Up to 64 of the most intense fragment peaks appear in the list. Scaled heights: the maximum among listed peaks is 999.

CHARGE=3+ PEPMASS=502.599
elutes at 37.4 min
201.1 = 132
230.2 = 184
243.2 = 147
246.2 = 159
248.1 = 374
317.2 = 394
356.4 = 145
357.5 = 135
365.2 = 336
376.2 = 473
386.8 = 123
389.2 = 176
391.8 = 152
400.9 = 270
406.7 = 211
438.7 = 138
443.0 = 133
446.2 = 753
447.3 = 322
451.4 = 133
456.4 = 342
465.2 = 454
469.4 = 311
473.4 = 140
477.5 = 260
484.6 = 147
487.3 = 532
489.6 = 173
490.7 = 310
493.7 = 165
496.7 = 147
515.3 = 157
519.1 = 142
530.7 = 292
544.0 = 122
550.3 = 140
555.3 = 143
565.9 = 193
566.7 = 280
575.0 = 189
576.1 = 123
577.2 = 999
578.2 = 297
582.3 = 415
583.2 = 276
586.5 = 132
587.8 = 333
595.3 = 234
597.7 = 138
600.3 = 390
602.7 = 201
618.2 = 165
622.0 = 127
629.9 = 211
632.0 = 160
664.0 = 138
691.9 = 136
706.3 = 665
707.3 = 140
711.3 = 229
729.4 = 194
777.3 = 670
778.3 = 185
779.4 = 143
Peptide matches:
  EK[+229.1629]LEAEMEAAR [99%]
Modifications: a TMT 6/10/11-plex tag on K2
Formula: C60[13C]4H109N16[15N]O22S
Bonds covered: 8 of 10
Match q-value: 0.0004
Organism: Homo sapiens
Measured neutral mass: 1504.775 Da
Explained peaks:
y2: 246.2
y3: 317.2
y4: 446.2
y5: 577.2
y6: 706.3
y7: 777.3
y7^2: 389.2
b2: 487.3
b3: 600.3
b4: 729.4
b4^2: 365.2
b5^2: 400.9
b6^2: 465.2
b7^2: 530.7
b8^2: 595.3
b3-H2O: 582.3
b6-H2O^2: 456.4
y5 isotope: 578.2
y6 isotope: 707.3
y7 isotope: 778.3

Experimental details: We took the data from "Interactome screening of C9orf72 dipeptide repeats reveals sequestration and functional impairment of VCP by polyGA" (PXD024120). Organism of origin: Homo sapiens. Conditions of this sample: strain: HEK293T; material: cells; extract: streptavidin pull-down of biotinylated proteins; mixed conditions: BioID2 alone, BioID2-polyGP, -polyGA, -polyPA, -polyGR, -polyPR, pools. Protease for the digest: trypsin. Which instrument and fragmentation? Orbitrap Fusion Lumos and CID. Fragment tolerance: 0.5 m/z.